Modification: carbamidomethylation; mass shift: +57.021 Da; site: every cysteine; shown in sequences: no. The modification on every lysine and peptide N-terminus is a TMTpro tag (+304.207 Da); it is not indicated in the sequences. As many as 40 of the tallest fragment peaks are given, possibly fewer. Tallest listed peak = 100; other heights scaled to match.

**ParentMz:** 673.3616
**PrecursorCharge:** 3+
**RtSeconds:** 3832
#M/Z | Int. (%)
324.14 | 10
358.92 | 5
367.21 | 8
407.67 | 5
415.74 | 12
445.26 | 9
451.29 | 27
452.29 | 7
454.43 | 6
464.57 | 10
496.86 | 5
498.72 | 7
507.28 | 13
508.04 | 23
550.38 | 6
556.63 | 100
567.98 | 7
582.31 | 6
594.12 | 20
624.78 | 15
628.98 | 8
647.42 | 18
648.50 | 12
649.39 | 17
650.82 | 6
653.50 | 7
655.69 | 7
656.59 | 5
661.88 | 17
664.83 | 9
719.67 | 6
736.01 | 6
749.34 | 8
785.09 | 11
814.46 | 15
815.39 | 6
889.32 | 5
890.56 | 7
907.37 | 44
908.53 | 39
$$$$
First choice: DSLESAPSLS(ph)PVK (confidence 0.99)
Modifications: phosphorylation on S10
Elemental formula: C73[13C]14H147N16[15N]4O31P
Calculated monoisotopic mass: 2017.0630 Da
Share of listed intensity explained: 57%
Bond coverage: 8 of 12
Species: Mus musculus
Precursor neutral mass: 2017.063 Da
Stretches of unproven order: D1-S2, L3-E4, S5-A6, S8-L9
Interpreted peaks:
- 451.29: y1
- 550.38: y2
- 647.42: y3
- 324.14: y3 2+
- 814.46: y4
- 407.67: y4 2+
- 508.04: y6 2+
- 556.63: y7 2+
- 507.28: b2
- 749.34: b4
- 907.37: b6
- 454.43: b6 2+
- 358.92: y4-H3PO4 2+
- 498.72: y6-H2O 2+
- 650.82: y10-H3PO4 2+
- 445.26: b6-H2O 2+
- 452.29: y1 isotope
- 815.39: y4 isotope

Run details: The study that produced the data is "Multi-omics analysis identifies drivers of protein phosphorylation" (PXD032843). The sample derives from Mus musculus. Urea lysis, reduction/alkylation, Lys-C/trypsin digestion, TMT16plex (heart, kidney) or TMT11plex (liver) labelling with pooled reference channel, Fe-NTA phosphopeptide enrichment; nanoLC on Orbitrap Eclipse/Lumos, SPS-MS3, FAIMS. Recorded for this sample: strain: Collaborative Cross strains (mixed in multiplex); material: kidney; treatment: fasted 6 hours; extract: Fe-NTA phosphopeptide enrichment; multiplexed samples: male and female mice of 58 Collaborative Cross strains plus pooled reference. The sample was digested using trypsin. Tandem mass spectra were obtained by CID. The fragment scans are low resolution (about ±0.5 m/z).